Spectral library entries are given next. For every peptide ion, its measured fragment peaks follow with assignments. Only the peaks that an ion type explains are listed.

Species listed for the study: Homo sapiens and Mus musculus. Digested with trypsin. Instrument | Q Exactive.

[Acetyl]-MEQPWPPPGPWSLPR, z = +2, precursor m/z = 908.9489
146.0628:31 a1
159.0911:106 immonium W
173.1278:30 int. SL-28
174.0583:107 b1
175.1188:136 y1
183.1492:66 int. LP-28
201.1234:70 int. SL
211.1439:45 int. LP
240.0974:178 int. EQ-18
256.1444:267 int. PW-28
258.1081:249 int. EQ
272.1718:90 y2
284.1392:180 int. PW
303.0995:137 b2
431.1587:163 b3
455.2511:63 y8^2+
472.2895:30 y4
503.7763:197 y9^2+
528.2112:103 b4
552.3035:620 y10^2+
714.2899:41 b5
1006.5491:185 y9
1086.5684:37 y10-17
1103.5989:999 y10
1289.6831:58 y11
1386.7333:229 y12
P(correct): 99%

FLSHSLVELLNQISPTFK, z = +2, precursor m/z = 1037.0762
147.1129:78 y1
197.1036:129 int. SH-28
225.0982:326 int. SH
233.1646:126 a2
261.1596:73 b2
294.1808:237 y2
312.1297:107 int. SHS
338.1814:57 int. LSH
395.2290:74 y3
425.2129:96 int. LSHS
457.2559:229 a4
467.2401:115 b4-18
474.2714:119 y4-18
485.2508:213 b4
492.2819:999 y4
544.2887:76 a5
554.2726:156 b5-18
561.3029:75 y5-18
572.2808:337 b5
579.3137:758 y5
657.3724:110 a6
667.3562:255 b6-18
685.3671:318 b6
692.3975:191 y6
756.4437:75 a7
766.4188:158 b7-18
784.4355:370 b7
820.4581:118 y7
854.4772:63 y15-18^2+
854.9757:92 y15-17^2+
863.4813:180 y15^2+
895.4636:59 b8-18
897.9955:58 y16-18^2+
898.4952:87 y16-18^2+ 13C
907.0015:81 y16^2+
907.4993:136 y16^2+ 13C
913.4774:291 b8
934.4995:328 y8
1026.5623:262 b9
1028.5693:318 parent-17^2+
1047.5842:293 y9
1139.6493:191 b10
1160.6688:237 y10
1253.6942:83 b11
1254.6926:83 b11 13C
1272.6923:56 y11-17
1289.7122:506 y11
1381.7502:130 b12
1382.7456:131 b12 13C
1388.7811:421 y12
1494.8342:134 b13
1501.8629:240 y13
1502.8667:248 y13 13C
1563.8519:72 b14-18
1564.8536:80 b14-18 13C
1581.8647:91 b14
1588.8962:390 y14
P(correct): 99%

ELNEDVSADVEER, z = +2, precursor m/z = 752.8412
175.1190:299 y1
215.1389:343 a2
216.0984:87 int. NE-28
225.1230:140 b2-18
226.0817:86 int. NE-18
228.1341:44 int. LN
243.1327:116 b2
244.0927:247 int. NE
304.1618:137 y2
339.1663:261 b3-18
341.1086:43 int. NED-18
357.1761:78 b3
359.1194:190 int. NED
433.2042:117 y3
468.2082:74 b4-18
472.2003:45 int. LNED
532.2727:200 y4
583.2315:84 b5-18
601.2471:41 b5
647.2995:174 y5
718.3368:282 y6
805.3682:999 y7
904.4368:341 y8
1019.4639:451 y9
1130.4962:45 y10-18
1148.5066:213 y10
1262.5504:199 y11
P(correct): 99%

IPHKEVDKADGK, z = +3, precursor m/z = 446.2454
110.0701:249 immonium H
129.1008:502 y1-18
130.0849:87 y1-17
147.1131:127 y1
183.1494:97 a2
186.1241:82 y2-18
204.1346:573 y2
211.1445:110 b2
259.6506:59 y5^2+
319.1612:61 y3
376.2005:363 y10^3+
390.1982:125 y4
408.5514:999 y11^3+
440.2454:76 parent-18^3+
495.2677:148 y9^2+
518.2932:86 y5
554.7910:78 y10-18^2+
563.7972:492 y10^2+
567.3009:50 b10^2+
603.3173:128 y11-18^2+
612.3239:578 y11^2+
633.3215:60 y6
706.3529:42 int. PHKEVD
732.3927:51 y7
861.4320:145 y8
989.5292:158 y9
P(correct): 99%

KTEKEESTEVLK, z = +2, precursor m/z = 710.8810
101.1082:102 a1
129.1025:999 y1-18
130.0866:199 y1-17
147.1130:489 y1
212.1401:80 b2-18
230.1513:135 b2
231.0977:37 int. TE
242.1873:103 y2-18
260.1969:456 y2
359.1929:104 b3
359.2671:138 y3
487.2909:125 b4
488.3074:74 y4
531.7509:124 b9^2+
572.2819:76 b10-18^2+
581.2859:172 b10^2+
587.3024:62 y10-18^2+
598.3215:62 b5-18
616.3314:68 b5
637.8282:122 b11^2+
646.8326:346 y11^2+
676.3873:99 y6
701.8774:441 parent-18^2+
702.3727:490 parent-17^2+
805.4305:105 y7
934.4781:320 y8
1143.5546:50 b10-18
1161.5631:328 b10
1274.6483:237 b11
P(correct): 99%

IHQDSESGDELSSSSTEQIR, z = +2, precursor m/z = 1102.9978
175.1191:239 y1
223.1555:123 a2
251.1500:999 b2
266.1247:51 int. HQ
288.2041:55 y2
362.1812:39 b3-17
379.2086:398 b3
381.1521:47 int. HQD
416.2607:107 y3
494.2364:247 b4
545.3017:79 y4
563.2572:40 b5-18
581.2659:68 b5
646.3524:53 y5
692.2964:89 b6-18
710.3098:154 b6
733.3839:97 y6
779.3278:41 b7-18
797.3387:122 b7
820.4156:130 y7
854.3691:49 b8
907.4510:218 y8
968.9189:64 y18-18^2+
969.4002:194 b9
977.9269:44 y18^2+
978.4247:67 y18^2+ 13C
994.4810:371 y9
1037.4513:47 y19-18^2+
1037.9457:76 y19-17^2+
1046.4579:513 y19^2+
1093.9989:278 parent-18^2+
1094.4902:439 parent-17^2+
1098.4331:142 b10
1107.5635:183 y10
1211.5223:163 b11
1236.6066:271 y11
1298.5540:51 b12
1351.6306:78 y12
1408.6581:240 y13
1495.6914:337 y14
1624.7252:106 y15
1711.7758:269 y16
1808.8000:48 y17-18
1826.7832:373 y17
1936.8417:80 y18-18
1937.8456:210 y18-17
1954.8577:474 y18
P(correct): 99%